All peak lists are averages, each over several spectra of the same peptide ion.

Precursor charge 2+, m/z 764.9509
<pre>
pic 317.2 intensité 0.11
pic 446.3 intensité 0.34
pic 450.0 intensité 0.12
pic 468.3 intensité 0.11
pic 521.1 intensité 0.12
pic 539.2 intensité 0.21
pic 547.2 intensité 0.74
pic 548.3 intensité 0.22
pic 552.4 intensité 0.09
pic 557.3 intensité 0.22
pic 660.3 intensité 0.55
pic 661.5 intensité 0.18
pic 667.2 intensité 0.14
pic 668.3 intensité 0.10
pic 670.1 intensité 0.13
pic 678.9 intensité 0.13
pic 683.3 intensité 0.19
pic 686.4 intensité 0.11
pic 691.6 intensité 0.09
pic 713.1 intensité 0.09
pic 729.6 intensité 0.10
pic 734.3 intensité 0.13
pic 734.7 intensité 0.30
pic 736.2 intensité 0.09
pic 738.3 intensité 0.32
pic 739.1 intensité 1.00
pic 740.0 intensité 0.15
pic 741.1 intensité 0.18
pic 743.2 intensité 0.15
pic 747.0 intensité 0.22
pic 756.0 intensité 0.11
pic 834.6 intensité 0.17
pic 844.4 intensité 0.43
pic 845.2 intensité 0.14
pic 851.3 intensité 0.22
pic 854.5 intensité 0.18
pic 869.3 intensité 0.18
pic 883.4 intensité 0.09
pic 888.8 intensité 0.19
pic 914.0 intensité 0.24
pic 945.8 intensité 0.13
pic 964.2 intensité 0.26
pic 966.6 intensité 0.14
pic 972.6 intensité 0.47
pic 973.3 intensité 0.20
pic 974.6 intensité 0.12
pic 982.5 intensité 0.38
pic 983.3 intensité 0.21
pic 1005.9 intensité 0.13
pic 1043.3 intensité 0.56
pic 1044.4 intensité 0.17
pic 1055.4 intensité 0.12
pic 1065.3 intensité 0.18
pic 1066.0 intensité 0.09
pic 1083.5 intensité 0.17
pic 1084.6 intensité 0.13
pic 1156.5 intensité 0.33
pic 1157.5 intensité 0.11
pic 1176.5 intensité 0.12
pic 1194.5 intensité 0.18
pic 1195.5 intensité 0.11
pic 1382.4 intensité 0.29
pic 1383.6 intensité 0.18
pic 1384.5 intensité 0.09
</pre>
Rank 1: TATVLAQAIITEGLK - high
Protein match: Chaperonin GroEL (groEL, P0A6F5) | Location: 91-105
Identified fragments: y3 = 317.2, y4 = 446.3, b5-H2O = 468.3, b6-H2O = 539.2, y5 = 547.2, y5 isotope = 548.3, b6 = 557.3, y6 = 660.3, b7-H2O = 667.2, y13++ = 678.9, b8-H2O = 738.3, prec-H2O++ = 756.0, y8 = 844.4, b9-H2O = 851.3, b9 = 869.3, y9 = 972.6, b10 = 982.5, y10 = 1043.3, y10 isotope = 1044.4, b11 = 1083.5, b11 isotope = 1084.6, y11 = 1156.5, y11 isotope = 1157.5, b12-H2O = 1194.5, b12-H2O isotope = 1195.5

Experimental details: Species sampled: Escherichia coli. The technique used to fragment the peptides was CID. Fragments were measured at unit resolution, so match them within 0.5 m/z.